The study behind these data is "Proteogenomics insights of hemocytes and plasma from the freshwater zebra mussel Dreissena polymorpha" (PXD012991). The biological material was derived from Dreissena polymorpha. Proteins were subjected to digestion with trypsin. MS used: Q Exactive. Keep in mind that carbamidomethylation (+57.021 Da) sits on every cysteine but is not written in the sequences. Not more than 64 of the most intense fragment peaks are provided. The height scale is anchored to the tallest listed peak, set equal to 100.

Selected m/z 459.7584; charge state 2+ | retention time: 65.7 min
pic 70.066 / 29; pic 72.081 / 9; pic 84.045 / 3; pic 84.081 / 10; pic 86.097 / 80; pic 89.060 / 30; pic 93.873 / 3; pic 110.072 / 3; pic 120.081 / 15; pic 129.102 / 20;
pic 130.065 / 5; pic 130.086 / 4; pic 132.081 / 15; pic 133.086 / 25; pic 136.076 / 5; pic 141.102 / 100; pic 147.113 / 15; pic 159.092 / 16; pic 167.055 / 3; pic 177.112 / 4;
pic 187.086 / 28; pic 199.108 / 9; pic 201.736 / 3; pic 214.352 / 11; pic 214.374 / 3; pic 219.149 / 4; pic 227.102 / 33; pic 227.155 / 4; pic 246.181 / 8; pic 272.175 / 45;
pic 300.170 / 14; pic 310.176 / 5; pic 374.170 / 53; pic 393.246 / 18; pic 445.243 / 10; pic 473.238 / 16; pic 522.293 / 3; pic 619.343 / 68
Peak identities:
147.113	y(1) +K
246.181	y(2) +V
393.246	y(3) +F
522.293	y(4) +E
619.343	y(5) +P
310.176	y(5) 2+
300.170	b(2) +LW
129.102	y(1)-H2O
130.086	y(1)-NH3
272.175	a(2)
199.108	int. PE-CO
227.102	int. PE
374.170	int. PEF
473.238	int. PEFV
70.066	immonium P
72.081	immonium V
84.045	immonium E-H2O
84.081	immonium K-NH3
86.097	immonium L/I
120.081	immonium F
159.092	immonium W
ID: LWPEFVK, probability 99%
Modified residues: none | Molecular formula: C47H67N9O10 | Calculated mass: 917.5011 Da | Bond coverage: 5 of 6 | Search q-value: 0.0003 | Protein: Growth hormone-inducible transmembrane protein (DPMN_026517, A0A9D4LRT0) | Organism: Dreissena polymorpha